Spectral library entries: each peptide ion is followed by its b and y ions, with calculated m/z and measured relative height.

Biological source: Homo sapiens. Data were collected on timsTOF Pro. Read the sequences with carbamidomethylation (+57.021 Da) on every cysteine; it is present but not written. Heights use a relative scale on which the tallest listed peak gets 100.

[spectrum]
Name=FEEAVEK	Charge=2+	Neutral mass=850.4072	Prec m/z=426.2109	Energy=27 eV
276.155 = 59 <y2>
277.118 = 62 <b2>
375.224 = 75 <y3>
406.161 = 37 <b3>
446.261 = 75 <y4>
575.304 = 55 <y5>
576.266 = 39 <b5>
704.346 = 100 <y6>

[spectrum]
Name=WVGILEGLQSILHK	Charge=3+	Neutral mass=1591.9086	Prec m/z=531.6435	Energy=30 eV
284.172 = 61 <y2>
286.155 = 89 <b2>
397.256 = 27 <y3>
456.261 = 99 <b4>
510.340 = 53 <y4>
569.335 = 79 <y10 2+>
597.372 = 82 <y5>
625.877 = 100 <y11 2+>
725.430 = 57 <y6>
838.515 = 38 <y7>
895.536 = 58 <y8>
1024.579 = 50 <y9>
1137.663 = 44 <y10>

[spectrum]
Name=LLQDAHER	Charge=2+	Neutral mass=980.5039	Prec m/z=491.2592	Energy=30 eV
441.220 = 56 <y3>
512.258 = 64 <y4>
627.284 = 100 <y5>
755.343 = 46 <y6>
868.427 = 9 <y7>

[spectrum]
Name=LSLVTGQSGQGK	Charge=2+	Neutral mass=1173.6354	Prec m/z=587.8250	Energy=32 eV
389.214 = 56 <y4>
413.276 = 60 <b4>
476.246 = 39 <y5>
604.305 = 18 <y6>
661.326 = 83 <y7>
762.374 = 100 <y8>
843.457 = 54 <b9>
861.442 = 61 <y9>
974.527 = 32 <y10>
1028.537 = 82 <b11>
1061.559 = 31 <y11>

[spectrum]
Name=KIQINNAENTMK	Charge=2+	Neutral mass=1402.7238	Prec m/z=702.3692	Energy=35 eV
483.329 = 96 <b4>
493.244 = 75 <y4>
597.372 = 83 <b5>
693.324 = 100 <y6>
1034.494 = 44 <y9>
1162.552 = 85 <y10>
1257.626 = 70 <b11>

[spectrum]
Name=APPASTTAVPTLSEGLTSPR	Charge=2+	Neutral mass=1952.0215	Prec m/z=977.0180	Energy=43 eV
337.187 = 65 <b4>
424.219 = 81 <b5>
525.267 = 49 <b6>
626.314 = 93 <b7>
630.357 = 60 <y6>
697.352 = 54 <b8>
759.400 = 52 <y7>
796.420 = 46 <b9>
846.432 = 37 <y8>
893.473 = 63 <b10>
959.516 = 60 <y9>
1157.616 = 100 <y11>
1256.684 = 37 <y12>
1327.722 = 48 <y13>
1428.769 = 34 <y14>
1529.817 = 62 <y15>

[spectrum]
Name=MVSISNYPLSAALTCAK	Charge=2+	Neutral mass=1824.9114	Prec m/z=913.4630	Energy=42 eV
318.148 = 70 <b3>
378.181 = 54 <y3>
431.232 = 59 <b4>
479.228 = 57 <y4>
518.264 = 70 <b5>
592.312 = 48 <y5>
663.349 = 88 <y6>
734.387 = 43 <y7>
795.371 = 98 <b7>
821.419 = 52 <y8>
892.423 = 52 <b8>
934.503 = 49 <y9>
1031.555 = 100 <y10>
1194.619 = 41 <y11>
1308.662 = 17 <y12>
1395.694 = 51 <y13>

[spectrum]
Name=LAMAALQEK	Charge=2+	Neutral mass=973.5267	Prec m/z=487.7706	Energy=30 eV
316.169 = 70 <b3>
387.206 = 58 <b4>
404.214 = 88 <y3>
517.298 = 32 <y4>
588.335 = 54 <y5>
659.372 = 100 <y6>
790.413 = 50 <y7>
861.450 = 71 <y8>